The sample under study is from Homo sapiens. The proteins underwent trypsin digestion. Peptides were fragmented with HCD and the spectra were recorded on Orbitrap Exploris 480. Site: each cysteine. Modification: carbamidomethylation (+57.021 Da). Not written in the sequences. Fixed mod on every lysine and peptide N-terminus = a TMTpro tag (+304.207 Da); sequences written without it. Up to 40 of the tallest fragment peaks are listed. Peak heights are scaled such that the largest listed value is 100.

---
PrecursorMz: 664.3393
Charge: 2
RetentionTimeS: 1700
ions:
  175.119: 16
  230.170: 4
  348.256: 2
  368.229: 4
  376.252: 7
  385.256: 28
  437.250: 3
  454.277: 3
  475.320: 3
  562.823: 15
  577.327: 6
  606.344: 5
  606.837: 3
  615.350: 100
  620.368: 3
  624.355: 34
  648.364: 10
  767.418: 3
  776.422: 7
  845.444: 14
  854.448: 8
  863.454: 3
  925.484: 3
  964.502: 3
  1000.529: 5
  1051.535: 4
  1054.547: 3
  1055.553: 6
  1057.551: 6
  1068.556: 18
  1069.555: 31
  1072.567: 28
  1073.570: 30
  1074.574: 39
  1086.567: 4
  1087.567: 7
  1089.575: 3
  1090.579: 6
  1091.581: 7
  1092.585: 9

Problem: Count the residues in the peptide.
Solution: The peptide has 10 residues.

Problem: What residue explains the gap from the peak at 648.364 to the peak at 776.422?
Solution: The difference is 128.058, which corresponds to glutamine (Q), residue mass 128.059.

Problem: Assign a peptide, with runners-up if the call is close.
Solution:
1. ASGGAQS[Phospho]PLR - 0.99

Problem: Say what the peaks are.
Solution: 175.119 y1, 348.256 a1, 368.229 y3-NH3, 376.252 b1, 385.256 y3, 454.277 y4-H3PO4, 577.327 b4, 615.350 precursor-H3PO4^2, 620.368 a5, 648.364 b5, 767.418 y8-H3PO4, 776.422 b6, 845.444 b7-H3PO4, 854.448 y9-H3PO4

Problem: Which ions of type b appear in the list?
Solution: b1, b4, b5 and b6.

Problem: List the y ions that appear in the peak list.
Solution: y1 and y3.

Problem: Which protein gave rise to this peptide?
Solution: Ankyrin repeat domain-containing protein 54 (ANKRD54, Q6NXT1), residues 57 to 66.